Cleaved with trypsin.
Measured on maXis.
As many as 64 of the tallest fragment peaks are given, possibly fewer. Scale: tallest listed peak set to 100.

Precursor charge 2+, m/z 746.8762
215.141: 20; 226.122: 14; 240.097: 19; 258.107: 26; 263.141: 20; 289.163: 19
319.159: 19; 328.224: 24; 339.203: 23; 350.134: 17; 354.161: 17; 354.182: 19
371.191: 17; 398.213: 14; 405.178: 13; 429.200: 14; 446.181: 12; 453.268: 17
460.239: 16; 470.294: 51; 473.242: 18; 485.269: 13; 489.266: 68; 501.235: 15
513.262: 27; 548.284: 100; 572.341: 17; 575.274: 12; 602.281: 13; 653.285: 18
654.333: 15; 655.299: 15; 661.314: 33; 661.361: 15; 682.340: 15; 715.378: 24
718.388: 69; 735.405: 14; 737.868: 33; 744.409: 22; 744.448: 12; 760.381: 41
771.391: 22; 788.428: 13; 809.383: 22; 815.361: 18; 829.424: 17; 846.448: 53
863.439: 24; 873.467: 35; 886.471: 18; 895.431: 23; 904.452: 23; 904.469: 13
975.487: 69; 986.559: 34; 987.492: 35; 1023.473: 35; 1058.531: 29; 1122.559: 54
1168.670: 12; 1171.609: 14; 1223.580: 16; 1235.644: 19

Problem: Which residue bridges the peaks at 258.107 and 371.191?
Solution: Between the peaks lies a gap of 113.084, matching leucine or isoleucine (L/I), for which the residue mass is 113.084.

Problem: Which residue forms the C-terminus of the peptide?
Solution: R = arginine.

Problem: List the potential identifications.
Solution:
- QELFEQGLPFER	99%

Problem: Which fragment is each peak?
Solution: 240.10: b(2)-H2O | 258.11: b(2) | 371.19: b(3) | 405.18: internal FEQ | 501.24: b(4)-NH3 | 548.28: y(4) | 661.36: y(5) | 718.39: y(6) | 737.87: p-H2O²⁺ | 815.36: b(7)-NH3 | 829.42: y(7)-NH3 | 846.45: y(7) | 975.49: y(8) | 1122.56: y(9) | 1235.64: y(10)

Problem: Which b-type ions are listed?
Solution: b2 and b3.